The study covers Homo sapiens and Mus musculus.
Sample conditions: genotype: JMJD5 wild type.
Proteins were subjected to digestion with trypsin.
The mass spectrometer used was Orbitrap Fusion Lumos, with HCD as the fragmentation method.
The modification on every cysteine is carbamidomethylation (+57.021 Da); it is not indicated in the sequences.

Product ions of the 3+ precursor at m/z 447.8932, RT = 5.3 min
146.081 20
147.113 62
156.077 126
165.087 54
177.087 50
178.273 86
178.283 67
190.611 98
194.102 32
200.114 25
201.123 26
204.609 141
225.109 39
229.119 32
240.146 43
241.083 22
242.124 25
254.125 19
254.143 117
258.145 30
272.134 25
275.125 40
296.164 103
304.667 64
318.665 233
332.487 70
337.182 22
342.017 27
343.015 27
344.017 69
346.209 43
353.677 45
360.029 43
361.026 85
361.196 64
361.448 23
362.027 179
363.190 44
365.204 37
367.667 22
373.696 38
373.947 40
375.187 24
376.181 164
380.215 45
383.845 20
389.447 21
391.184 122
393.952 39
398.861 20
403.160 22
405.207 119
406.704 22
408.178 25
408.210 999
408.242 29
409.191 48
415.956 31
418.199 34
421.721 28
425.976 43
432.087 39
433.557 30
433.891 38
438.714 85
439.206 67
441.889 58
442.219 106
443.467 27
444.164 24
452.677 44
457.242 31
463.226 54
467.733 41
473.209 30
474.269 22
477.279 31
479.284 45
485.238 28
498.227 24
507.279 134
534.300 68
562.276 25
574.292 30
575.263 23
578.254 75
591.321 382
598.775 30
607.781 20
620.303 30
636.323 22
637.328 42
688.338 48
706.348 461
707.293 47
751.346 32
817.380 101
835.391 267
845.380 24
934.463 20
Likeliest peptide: [+43.0058]-RAHVEDGGSRSK
Assignment confidence: 85%
Mods: carbamylation on the N-terminus | Formula: C52H88N22O20 | Theoretical neutral mass: 1340.6545 Da | Precursor mass error: +2.4 ppm | Bonds covered: 8 of 11 | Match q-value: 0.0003 | Stretches of unproven order: A2-H3, S9-S11
Identified fragments:
147.113	y(1)
477.279	y(4)
534.300	y(5)
591.321	y(6)
296.164	y(6)^2+
706.348	y(7)
353.677	y(7)^2+
835.391	y(8)
418.199	y(8)^2+
934.463	y(9)
467.733	y(9)^2+
200.114	b(1)
408.210	b(3)
204.609	b(3)^2+
507.279	b(4)
254.143	b(4)^2+
636.323	b(5)
318.665	b(5)^2+
751.346	b(6)
376.181	b(6)^2+
574.292	y(6)-17
688.338	y(7)-18
817.380	y(8)-18
409.191	y(8)-18^2+
254.125	b(2)-17
391.184	b(3)-17
367.667	b(6)-17^2+
380.215	a(3)
479.284	a(4)
441.889	parent-18^3+
442.219	parent-17^3+
201.123	internal VE-28
229.119	internal VE